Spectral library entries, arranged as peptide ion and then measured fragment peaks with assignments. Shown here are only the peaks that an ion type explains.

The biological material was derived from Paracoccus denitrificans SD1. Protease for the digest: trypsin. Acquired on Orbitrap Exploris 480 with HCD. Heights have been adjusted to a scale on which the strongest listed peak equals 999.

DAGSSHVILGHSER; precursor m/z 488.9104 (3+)
110.072	262	H immonium
159.076	999	a_2
175.119	181	y_1
187.071	356	b_2
195.087	31	int. GH
209.140	44	int. HV-CO
225.098	104	int. SH
237.135	54	int. HV
244.092	63	b_3
264.630	138	y_4 2+
293.140	93	y_5 2+
312.130	32	int. SSH
324.167	42	int. SHV
349.682	57	y_6 2+
369.152	126	int. GSSH
391.194	170	y_3
406.223	44	y_7 2+
407.881	36	y_11 3+
426.890	158	y_12 3+
450.568	137	y_13 3+
455.757	31	y_8 2+
482.907	61	p-H2O 3+
524.287	173	y_9 2+
528.253	80	y_4
555.213	35	b_6
567.802	60	y_10 2+
585.273	354	y_5
611.320	101	y_11 2+
630.826	70	y_12-H2O 2+
639.831	465	y_12 2+
654.284	82	b_7
675.349	39	y_13 2+
698.357	315	y_6
767.370	42	b_8
811.441	378	y_7
910.509	187	y_8
Certainty: confident